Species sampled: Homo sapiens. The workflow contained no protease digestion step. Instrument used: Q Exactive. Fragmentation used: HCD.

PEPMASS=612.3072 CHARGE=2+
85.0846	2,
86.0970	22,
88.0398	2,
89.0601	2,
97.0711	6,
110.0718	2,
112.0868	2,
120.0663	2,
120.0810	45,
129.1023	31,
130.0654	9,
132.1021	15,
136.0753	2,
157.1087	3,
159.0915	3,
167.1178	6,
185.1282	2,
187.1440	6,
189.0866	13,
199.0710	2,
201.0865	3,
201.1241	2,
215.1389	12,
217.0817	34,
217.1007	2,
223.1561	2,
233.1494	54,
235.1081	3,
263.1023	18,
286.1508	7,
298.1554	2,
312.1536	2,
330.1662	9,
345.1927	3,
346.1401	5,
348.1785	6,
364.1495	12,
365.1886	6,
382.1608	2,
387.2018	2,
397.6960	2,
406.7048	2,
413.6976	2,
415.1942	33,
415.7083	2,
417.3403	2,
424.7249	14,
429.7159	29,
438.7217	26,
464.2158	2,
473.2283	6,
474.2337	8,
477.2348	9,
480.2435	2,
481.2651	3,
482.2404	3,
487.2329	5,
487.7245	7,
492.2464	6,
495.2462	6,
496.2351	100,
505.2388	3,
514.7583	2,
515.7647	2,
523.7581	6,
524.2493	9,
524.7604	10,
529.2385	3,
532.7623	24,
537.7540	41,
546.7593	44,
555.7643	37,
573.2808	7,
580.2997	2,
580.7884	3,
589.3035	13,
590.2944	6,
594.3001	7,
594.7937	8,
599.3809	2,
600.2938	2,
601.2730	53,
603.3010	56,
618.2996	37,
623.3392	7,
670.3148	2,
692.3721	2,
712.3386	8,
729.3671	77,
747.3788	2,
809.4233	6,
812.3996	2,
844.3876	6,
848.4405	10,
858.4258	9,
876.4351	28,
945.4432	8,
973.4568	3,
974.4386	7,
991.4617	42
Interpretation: REEWKFDTL (99%)
Calculated mass: 1222.5982 Da
Matched intensity: 73%
Backbone bonds with an ion: 7 of 8
Protein: Eukaryotic initiation factor 4A-III (EIF4A3, P38919)
Protein positions: 260-268
Measured neutral mass: 1222.600 Da
Order not shown by the fragments: R1-E2
Fragment ions: immonium L/I (86.0970); immonium D (88.0398); immonium R-NH3 (112.0868); immonium F (120.0810); y1 (132.1021); immonium W (159.0915); internal DT-CO (189.0866); internal DT-H2O (199.0710); y2-H2O (215.1389); internal DT (217.0817); y2 (233.1494); internal FD-CO (235.1081); internal FD (263.1023); b2 (286.1508); y3-H2O (330.1662); internal FDT-H2O (346.1401); y3 (348.1785); internal FDT (364.1495); b5++ (365.1886); a3 (387.2018); b3 (415.1942); b6-H2O++ (429.7159); b6++ (438.7217); y4-H2O (477.2348); b7-H2O++ (487.2329); b7-NH3++ (487.7245); internal KFDT (492.2464); y4 (495.2462); b7++ (496.2351); b8-H2O++ (537.7540); b8++ (546.7593); a4 (573.2808); b4 (601.2730); precursor-H2O++ (603.3010); y5 (623.3392); b5-NH3 (712.3386); b5 (729.3671); y6 (809.4233); a6 (848.4405); b6-H2O (858.4258); b6 (876.4351); b7-H2O (973.4568); b7-NH3 (974.4386); b7 (991.4617)